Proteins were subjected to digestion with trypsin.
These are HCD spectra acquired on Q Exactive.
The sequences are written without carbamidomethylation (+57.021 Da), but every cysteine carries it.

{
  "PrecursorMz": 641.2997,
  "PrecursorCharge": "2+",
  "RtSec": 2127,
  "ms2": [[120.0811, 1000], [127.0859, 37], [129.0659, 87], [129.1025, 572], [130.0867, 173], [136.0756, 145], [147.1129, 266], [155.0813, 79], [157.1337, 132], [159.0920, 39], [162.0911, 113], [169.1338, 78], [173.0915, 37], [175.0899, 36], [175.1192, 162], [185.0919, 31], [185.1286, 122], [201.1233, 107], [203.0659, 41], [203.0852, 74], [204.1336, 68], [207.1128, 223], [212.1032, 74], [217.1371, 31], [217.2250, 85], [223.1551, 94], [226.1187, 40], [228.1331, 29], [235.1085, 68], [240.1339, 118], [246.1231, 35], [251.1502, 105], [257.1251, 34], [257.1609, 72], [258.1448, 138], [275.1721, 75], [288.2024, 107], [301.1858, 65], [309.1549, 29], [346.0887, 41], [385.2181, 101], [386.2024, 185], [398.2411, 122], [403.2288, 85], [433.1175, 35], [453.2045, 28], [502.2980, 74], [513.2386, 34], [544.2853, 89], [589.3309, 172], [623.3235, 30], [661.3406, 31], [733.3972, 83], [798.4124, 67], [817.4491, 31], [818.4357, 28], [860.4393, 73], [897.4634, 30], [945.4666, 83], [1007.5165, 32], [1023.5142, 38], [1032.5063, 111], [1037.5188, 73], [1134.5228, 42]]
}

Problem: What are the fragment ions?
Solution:
147.1129: y1
275.1721: y2
403.2288: y3
502.2980: y4
589.3309: y5
817.4491: y7
1134.5228: y10
235.1085: b2
129.1025: y1-H2O
130.0867: y1-NH3
257.1609: y2-H2O
258.1448: y2-NH3
385.2181: y3-H2O
386.2024: y3-NH3
207.1128: a2
346.0887: internal-DDD
433.1175: internal-SDDD
120.0811: Imm-F

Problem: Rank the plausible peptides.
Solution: FSDDDLSVQQK
Probability correct: 0.99
Alternatives: -

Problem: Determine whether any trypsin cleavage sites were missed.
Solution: No.